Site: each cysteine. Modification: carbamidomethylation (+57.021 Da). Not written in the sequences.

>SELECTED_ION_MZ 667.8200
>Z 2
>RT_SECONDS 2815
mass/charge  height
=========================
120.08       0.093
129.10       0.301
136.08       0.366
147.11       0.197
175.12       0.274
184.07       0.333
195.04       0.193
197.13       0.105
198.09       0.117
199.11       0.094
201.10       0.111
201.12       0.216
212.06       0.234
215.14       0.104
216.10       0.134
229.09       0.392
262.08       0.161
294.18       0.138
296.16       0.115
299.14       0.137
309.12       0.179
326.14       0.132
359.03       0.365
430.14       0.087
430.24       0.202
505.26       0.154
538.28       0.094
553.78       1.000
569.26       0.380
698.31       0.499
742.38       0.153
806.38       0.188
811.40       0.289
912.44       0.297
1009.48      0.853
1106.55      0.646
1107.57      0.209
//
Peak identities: y1 (175.12); y5 (569.26); y6 (698.31); y7 (811.40); y8 (912.44); y9 (1009.48); y9(2+) (505.26); y10 (1106.55); y10(2+) (553.78); b2 (229.09); b3 (326.14); b2-17 (212.06); b3-17 (309.12); b8-17 (806.38); a2 (201.10); internal-TL-18 (197.13); internal-PT (199.11); internal-TL (215.14); internal-PPT (296.16); internal-PPTLE (538.28); Imm-Y (136.08)
Plausible peptides:
* NNPPTLEGSYSR [firm, 99%]
Molecular formula: C56H87N17O21 | Monoisotopic mass: 1333.6262 Da | Precursor error: -0.6 ppm | Intensity explained: 68% | Bond coverage: 7 of 11 | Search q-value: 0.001 | Protein match: Serine/threonine-protein kinase 24 (Stk24, B0LT89) | Protein positions: 234-245 | Precursor neutral mass: 1333.625 Da | Order not shown by the fragments: G8-S11

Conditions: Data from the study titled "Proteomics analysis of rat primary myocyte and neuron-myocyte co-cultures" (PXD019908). Organism: Rattus norvegicus. Cell lysates run briefly into SDS-PAGE, in-gel reduction, alkylation and trypsin digestion; nanoLC on 50 cm C18 column with 2 h gradient, Q Exactive label-free DDA. Sample details: material: neonatal cardiomyocyte and sympathetic neuron co-culture cells; treatment: co-culture with sympathetic stellate neurons. The enzyme used for digestion was trypsin. MS/MS acquired on Q Exactive.